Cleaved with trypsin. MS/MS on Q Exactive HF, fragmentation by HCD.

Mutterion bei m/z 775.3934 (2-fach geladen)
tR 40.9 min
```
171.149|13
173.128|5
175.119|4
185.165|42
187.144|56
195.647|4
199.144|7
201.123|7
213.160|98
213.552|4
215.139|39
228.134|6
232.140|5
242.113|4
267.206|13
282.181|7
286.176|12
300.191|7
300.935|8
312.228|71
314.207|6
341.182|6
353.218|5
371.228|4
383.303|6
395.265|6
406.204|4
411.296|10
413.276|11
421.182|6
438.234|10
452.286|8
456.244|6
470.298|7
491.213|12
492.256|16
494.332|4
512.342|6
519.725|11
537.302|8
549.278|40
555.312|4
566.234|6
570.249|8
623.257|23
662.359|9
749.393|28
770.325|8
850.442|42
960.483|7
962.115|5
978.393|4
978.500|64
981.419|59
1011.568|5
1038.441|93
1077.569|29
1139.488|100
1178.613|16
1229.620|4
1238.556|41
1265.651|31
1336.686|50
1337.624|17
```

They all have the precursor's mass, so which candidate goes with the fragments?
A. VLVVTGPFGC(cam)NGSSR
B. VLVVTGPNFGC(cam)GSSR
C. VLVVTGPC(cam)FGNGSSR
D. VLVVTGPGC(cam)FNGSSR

Best fit: B
Match counts for b and y ions: 14 for A, 17 for B, 14 for C and 14 for D.

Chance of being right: 99%
Fragment matches:
- 1139.488: y11
- 213.160: b2
- 1038.441: y10
- 312.228: b3
- 981.419: y9
- 185.165: a2
- 1238.556: y12
- 623.257: y6
- 1337.624: y13
- 171.149: internal VV-CO
- 491.213: y9²⁺
- 413.276: internal LVVT
- 519.725: y10²⁺
- 411.296: b4
- 570.249: y11²⁺
- 770.325: y7
- 201.123: internal VT
- 282.181: internal VVT-H2O
- 199.144: internal VV
- 300.191: internal VVT
- 512.342: b5
- 383.303: a4
- 566.234: y5
- 173.128: internal VT-CO
- 175.119: y1
- 406.204: y4
- 494.332: b5-H2O
Likely co-fragmented peptide: TIASTVQTSLGPYGR (2+, m/z 775.91): b2 215.139, y2 232.140, b3 286.176, y4 492.256, y5 549.278, y6 662.359, y7 749.393, y8 850.442, y9 978.500, y10 1077.569, y11 1178.613, y12 1265.651, y13 1336.686